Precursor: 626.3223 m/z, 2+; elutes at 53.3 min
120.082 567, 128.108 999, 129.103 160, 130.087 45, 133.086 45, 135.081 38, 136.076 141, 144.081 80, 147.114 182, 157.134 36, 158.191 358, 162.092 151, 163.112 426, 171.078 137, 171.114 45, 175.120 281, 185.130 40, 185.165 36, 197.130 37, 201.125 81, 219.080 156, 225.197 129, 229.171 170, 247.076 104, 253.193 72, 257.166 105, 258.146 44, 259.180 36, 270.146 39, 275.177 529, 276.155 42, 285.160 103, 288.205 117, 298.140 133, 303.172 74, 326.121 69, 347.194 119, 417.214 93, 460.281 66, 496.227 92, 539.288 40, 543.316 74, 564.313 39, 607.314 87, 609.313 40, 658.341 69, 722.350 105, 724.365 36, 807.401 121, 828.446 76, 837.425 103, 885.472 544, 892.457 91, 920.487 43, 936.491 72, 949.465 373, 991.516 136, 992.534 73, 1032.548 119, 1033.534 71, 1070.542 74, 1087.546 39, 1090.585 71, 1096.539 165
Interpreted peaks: [(120.08, "imm(F)"), (128.11, "a1"), (129.10, "y1-18"), (130.09, "y1-17"), (147.11, "y1"), (157.13, "internal LA-28"), (171.11, "internal GL"), (185.13, "internal LA"), (258.15, "y2-18"), (275.18, "a2"), (276.16, "y2"), (285.16, "b2-18"), (303.17, "b2"), (347.19, "y3"), (417.21, "b4"), (460.28, "y4"), (543.32, "y5-64"), (607.31, "y5"), (658.34, "y6-64"), (722.35, "y6"), (828.45, "y8-64"), (885.47, "y9-64"), (892.46, "y8"), (949.47, "y9"), (1096.54, "y10")]
First choice: (ac)-IFGGLDM(ox)LAEK 85%
Chemical formula: C56H90N12O18S
Calculated monoisotopic mass: 1250.6217 Da
Share of listed intensity explained: 53%
Species: Homo sapiens
Residues whose order the peaks leave open: none

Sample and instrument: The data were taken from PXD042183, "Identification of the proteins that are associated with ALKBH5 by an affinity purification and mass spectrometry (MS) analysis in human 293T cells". Taxonomy: Homo sapiens. Digestion enzyme: trypsin. Note that the data were acquired on Q Exactive with HCD fragmentation.